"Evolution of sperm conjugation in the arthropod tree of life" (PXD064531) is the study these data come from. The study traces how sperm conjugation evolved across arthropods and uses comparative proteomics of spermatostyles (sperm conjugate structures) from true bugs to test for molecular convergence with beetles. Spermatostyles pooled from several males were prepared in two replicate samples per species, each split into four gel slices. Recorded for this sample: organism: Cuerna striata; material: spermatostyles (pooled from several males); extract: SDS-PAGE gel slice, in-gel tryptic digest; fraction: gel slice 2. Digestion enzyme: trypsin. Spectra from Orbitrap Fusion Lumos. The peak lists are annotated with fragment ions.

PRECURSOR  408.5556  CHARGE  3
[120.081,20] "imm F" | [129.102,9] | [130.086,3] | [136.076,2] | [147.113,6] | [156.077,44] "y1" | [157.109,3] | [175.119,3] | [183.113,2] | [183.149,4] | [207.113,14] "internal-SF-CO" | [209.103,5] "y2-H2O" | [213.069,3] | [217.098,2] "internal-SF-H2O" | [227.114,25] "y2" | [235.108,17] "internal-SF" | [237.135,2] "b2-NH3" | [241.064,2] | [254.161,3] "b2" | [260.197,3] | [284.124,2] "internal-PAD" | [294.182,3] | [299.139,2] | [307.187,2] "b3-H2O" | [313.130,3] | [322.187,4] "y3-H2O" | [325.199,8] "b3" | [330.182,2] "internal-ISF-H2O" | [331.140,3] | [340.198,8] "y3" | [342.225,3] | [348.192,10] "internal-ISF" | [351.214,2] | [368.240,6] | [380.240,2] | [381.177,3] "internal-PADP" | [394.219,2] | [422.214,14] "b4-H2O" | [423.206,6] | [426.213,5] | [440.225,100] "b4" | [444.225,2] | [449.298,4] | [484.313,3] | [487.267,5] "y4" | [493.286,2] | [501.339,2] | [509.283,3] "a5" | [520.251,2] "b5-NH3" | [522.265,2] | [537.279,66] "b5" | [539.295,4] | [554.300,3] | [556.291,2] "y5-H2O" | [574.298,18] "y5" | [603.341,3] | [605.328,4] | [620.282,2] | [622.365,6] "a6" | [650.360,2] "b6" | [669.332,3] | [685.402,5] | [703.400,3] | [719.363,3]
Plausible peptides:
- RPADPISFLAH 99%
Molecular formula: C56H86N16O15
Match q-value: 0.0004
Measured neutral mass: 1222.645 Da
Residues the ladder does not order: R1-P2